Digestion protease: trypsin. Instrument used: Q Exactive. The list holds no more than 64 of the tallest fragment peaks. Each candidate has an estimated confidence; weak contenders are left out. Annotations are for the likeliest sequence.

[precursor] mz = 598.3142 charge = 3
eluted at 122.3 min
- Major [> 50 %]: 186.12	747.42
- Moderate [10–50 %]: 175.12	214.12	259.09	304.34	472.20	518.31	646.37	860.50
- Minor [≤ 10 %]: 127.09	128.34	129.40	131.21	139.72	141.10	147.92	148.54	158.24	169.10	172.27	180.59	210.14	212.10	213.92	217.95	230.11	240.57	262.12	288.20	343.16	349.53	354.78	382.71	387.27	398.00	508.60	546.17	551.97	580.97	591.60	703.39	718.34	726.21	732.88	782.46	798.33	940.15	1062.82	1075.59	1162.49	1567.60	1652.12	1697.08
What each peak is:
* 175.12 = y1
* 186.12 = a2
* 212.10 = internal-TQ-H2O
* 214.12 = b2
* 230.11 = internal-TQ
* 259.09 = internal-EE
* 262.12 = internal-FN
* 288.20 = y2
* 343.16 = b3
* 387.27 = y3
* 472.20 = b4
* 518.31 = y4
* 646.37 = y5
* 718.34 = b6
* 747.42 = y6
* 860.50 = y7
* 1075.59 = y9
Assignment: NVEEVFNTITQMVLR [0.99]
Elemental formula: C78H129N21O25S
Cleavages seen: 11 of 14
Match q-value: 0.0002